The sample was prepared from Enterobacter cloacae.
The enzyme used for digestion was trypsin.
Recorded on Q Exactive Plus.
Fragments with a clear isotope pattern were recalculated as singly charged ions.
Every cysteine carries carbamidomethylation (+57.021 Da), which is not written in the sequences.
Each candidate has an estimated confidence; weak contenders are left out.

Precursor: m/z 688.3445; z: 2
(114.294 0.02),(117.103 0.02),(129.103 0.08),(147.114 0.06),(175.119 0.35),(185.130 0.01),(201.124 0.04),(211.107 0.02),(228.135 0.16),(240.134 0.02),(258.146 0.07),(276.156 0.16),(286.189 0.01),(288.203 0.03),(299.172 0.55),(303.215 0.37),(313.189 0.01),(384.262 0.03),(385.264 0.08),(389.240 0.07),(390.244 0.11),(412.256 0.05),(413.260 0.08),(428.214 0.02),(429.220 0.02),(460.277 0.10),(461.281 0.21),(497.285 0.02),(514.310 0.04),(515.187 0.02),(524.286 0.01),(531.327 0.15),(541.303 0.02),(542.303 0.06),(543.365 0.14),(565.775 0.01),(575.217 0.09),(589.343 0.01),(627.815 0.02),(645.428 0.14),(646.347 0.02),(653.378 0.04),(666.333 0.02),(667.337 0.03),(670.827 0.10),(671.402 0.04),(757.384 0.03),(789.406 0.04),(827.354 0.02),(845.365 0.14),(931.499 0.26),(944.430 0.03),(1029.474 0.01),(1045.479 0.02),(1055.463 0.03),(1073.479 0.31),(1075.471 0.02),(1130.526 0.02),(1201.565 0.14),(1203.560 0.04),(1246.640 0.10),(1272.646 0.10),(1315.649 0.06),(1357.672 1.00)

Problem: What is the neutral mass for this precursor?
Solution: In daltons, 1374.674, from (m/z − 1.00728) × 2.

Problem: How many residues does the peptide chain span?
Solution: Peptide length = 11 residues.

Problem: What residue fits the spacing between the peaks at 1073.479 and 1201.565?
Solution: A residue mass of 128.095, that of lysine (K), matches the observed gap of 128.086.

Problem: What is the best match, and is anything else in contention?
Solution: EVTDREDVEKR (prob. 99%)

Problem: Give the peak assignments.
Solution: 175.119 y1 | 201.124 a2 | 211.107 b2-H2O | 286.189 y2-NH3 | 303.215 y2 | 531.327 y4 | 565.775 y9-NH3++ | 646.347 y5 | 757.384 y6-H2O | 827.354 b7-H2O | 845.365 b7 | 931.499 y7 | 944.430 b8 | 1045.479 a9 | 1055.463 b9-H2O | 1073.479 b9 | 1201.565 b10 | 1246.640 y10

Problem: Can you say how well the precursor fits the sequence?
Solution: +0.4 ppm, based on a calculated m/z of 688.3442.

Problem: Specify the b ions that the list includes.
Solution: b7, b8, b9 and b10.

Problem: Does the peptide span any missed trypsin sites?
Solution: It contains 2, located after R5 and K10.

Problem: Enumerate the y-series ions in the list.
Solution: y1, y2, y4, y5, y7 and y10.